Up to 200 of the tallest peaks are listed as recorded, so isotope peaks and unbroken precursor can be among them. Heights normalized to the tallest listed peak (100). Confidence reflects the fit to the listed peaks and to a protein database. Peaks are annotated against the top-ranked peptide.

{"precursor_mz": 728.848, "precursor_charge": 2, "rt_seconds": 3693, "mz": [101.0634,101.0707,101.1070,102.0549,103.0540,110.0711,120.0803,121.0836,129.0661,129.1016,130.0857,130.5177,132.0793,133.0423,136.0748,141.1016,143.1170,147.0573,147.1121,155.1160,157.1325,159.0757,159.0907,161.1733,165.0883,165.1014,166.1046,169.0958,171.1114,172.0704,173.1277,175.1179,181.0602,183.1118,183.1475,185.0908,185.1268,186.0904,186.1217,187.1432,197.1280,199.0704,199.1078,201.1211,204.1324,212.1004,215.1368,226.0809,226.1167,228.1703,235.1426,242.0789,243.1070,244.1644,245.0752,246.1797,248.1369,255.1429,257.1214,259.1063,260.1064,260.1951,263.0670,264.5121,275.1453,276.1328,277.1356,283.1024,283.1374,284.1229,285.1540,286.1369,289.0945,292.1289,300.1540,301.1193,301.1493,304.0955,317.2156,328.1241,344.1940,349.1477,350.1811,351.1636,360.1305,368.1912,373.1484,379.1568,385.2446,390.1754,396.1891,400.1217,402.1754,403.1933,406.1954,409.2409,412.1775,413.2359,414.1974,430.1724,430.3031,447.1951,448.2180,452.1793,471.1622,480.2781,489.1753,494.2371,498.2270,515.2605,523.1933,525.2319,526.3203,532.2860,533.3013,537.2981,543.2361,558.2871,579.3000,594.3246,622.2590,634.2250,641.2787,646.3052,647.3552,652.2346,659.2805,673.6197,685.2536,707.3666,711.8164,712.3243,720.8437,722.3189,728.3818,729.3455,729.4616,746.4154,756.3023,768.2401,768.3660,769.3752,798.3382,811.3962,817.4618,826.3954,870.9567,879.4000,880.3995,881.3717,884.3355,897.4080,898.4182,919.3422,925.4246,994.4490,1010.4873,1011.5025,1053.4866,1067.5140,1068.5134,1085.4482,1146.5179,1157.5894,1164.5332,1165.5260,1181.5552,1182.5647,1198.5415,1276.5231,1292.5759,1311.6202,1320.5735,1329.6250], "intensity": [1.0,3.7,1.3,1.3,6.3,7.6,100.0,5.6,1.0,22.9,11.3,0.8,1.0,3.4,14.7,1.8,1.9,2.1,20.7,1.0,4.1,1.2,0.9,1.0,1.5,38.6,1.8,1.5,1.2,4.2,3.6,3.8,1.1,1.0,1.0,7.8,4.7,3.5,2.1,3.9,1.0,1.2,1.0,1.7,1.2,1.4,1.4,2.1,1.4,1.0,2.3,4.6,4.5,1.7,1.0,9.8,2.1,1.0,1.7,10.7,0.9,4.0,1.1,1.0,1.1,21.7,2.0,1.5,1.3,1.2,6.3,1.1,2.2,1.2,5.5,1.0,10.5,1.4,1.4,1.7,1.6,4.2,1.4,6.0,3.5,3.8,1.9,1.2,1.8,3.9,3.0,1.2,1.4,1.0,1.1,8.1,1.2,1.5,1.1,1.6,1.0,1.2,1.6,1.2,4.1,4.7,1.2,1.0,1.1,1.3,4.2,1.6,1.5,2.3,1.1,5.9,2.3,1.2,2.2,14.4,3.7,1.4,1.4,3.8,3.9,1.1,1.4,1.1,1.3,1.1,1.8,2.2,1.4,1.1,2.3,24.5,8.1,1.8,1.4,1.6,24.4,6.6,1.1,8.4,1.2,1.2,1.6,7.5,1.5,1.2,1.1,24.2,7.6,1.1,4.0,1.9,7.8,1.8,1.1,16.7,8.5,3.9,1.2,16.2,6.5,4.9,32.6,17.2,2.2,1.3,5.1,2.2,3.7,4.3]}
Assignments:
ion	m/z
y1 +K	147.1121
y2 +V	246.1797
y3 +Y	409.2409
y4 +A	480.2781
y5 +G	537.2981
y6 +G	594.3246
y7 +C(pam)	768.3660
y8 +E	897.4080
y9 +L	1010.4873
y10 +G	1067.5140
y11 +N	1181.5552
b2 +FQ	276.1328
b3 +N	390.1754
b4 +G	447.1951
y1-H2O	129.1016
y1-NH3	130.0857
y2-H2O	228.1703
y8-H2O	879.4000
y11-NH3	1164.5332
y12-H2O 2+	646.3052
b2-NH3	259.1063
b3-NH3	373.1484
b4-NH3	430.1724
b12-H2O	1292.5759
a2	248.1369
GA internal	129.0661
GL-CO internal	143.1170
GL internal	171.1114
NG internal	172.0704
QN internal	243.1070
NGL internal	285.1540
C(pam)GG internal	289.0945
GAY internal	292.1289
GLE internal	300.1540
EC(pam) internal	304.0955
GGAY internal	349.1477
C(pam)GGA internal	360.1305
NGLE internal	414.1974
imm(Q)	101.0707
imm(K)	101.1070
imm(E)	102.0549
imm(F)	120.0803
imm(Y)	136.0748
imm(F) isotope	121.0836
b2 isotope	277.1356
y7 isotope	769.3752
y8-H2O isotope	880.3995
y8 isotope	898.4182
y10 isotope	1068.5134
y11 isotope	1182.5647
Match: FQNGLEC(pam)GGAYVK (0.90)
Modifications: propionamide on C7
Formula: C64H97N17O20S
Calculated monoisotopic mass: 1455.6816 Da
Intensity explained: 58%
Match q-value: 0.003
Order not shown by the fragments: F1-Q2

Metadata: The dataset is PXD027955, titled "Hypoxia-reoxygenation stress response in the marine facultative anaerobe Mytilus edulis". The sample was sourced from Mytilus edulis. Sample details: material: digestive gland mitochondria; extract: phosphoprotein enrichment; treatment: hypoxia-reoxygenation (10 min anoxia, 15 min reoxygenation). The protease used was trypsin. Instrument for these spectra: Q Exactive.